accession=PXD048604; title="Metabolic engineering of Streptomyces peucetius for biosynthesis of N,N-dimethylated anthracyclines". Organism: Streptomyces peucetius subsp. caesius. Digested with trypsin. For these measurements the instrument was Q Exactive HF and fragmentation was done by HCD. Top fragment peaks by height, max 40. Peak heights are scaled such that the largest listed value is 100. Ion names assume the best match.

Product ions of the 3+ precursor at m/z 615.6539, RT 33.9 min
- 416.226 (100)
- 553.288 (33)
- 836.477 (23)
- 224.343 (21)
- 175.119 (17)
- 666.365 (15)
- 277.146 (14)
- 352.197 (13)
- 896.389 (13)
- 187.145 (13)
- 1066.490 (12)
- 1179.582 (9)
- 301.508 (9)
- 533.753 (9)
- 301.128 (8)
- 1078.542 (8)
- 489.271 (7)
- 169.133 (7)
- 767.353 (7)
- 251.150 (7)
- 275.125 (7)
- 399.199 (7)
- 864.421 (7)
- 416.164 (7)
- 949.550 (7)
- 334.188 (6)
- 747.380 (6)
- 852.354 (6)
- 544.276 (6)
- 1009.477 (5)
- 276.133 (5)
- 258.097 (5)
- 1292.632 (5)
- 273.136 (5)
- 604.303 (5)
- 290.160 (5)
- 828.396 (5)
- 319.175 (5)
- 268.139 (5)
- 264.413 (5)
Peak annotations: 175.119 y1; 319.175 y3; 416.226 y4; 553.288 y5; 277.146 y5++; 666.365 y6; 836.477 y8; 949.550 y9; 747.380 y13++; 544.276 y14+++; 352.197 b3; 767.353 b6; 896.389 b7; 1009.477 b8; 1066.490 b9; 533.753 b9++; 1179.582 b10; 399.199 y4-NH3; 268.139 y5-H2O++; 334.188 b3-H2O; 187.145 a2; 251.150 int LH; 273.136 int HY-CO; 275.125 int HH; 301.128 int HY
Matches:
  TLHHYDEIGLLHPSGR (99%)
PTMs: none | Formula: C82H125N25O24 | Calculated monoisotopic mass: 1843.9329 Da | Intensity explained: 77% | Bonds covered: 11 of 15 | Neutral mass: 1843.940 Da